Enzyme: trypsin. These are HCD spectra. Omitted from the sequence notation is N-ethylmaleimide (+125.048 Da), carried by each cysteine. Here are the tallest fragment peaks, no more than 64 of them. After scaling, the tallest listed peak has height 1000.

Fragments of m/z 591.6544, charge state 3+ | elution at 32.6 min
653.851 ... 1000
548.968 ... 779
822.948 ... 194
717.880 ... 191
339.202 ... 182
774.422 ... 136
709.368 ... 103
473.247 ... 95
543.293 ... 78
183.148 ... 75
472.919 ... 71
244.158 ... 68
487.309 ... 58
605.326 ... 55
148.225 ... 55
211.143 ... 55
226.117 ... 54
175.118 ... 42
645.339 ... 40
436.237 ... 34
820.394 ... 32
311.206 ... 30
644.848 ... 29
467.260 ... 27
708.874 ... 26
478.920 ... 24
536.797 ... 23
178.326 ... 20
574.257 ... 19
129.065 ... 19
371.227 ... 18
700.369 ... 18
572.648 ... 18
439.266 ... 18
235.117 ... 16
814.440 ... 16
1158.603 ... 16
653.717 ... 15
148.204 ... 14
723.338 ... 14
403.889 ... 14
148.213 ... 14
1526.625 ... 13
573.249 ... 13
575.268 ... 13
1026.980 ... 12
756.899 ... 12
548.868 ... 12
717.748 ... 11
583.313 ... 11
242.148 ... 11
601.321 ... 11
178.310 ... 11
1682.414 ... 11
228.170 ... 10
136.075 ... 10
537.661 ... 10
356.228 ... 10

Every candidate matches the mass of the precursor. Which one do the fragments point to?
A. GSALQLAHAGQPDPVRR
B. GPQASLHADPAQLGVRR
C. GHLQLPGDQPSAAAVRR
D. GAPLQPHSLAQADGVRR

D = GAPLQPHSLAQADGVRR.

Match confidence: confident, 99%
Assigned peaks: 175.118 = y1 +R, 487.309 = y4 +GVR, 244.158 = y4²⁺, 536.797 = y10²⁺, 605.326 = y11²⁺ +H, 653.851 = y12²⁺ +P, 717.880 = y13²⁺ +Q, 774.422 = y14²⁺ +L, 822.948 = y15²⁺ +P, 548.968 = y15³⁺, 572.648 = y16³⁺ +A, 129.065 = b2 +GA, 226.117 = b3 +P, 339.202 = b4 +L, 467.260 = b5 +Q, 644.848 = y12-H2O²⁺, 645.339 = y12-NH3²⁺, 708.874 = y13-H2O²⁺, 709.368 = y13-NH3²⁺, 814.440 = y15-NH3²⁺, 311.206 = a4, 439.266 = a5, 183.148 = int PL-CO, 211.143 = int PL, 235.117 = int PH, 242.148 = int LQ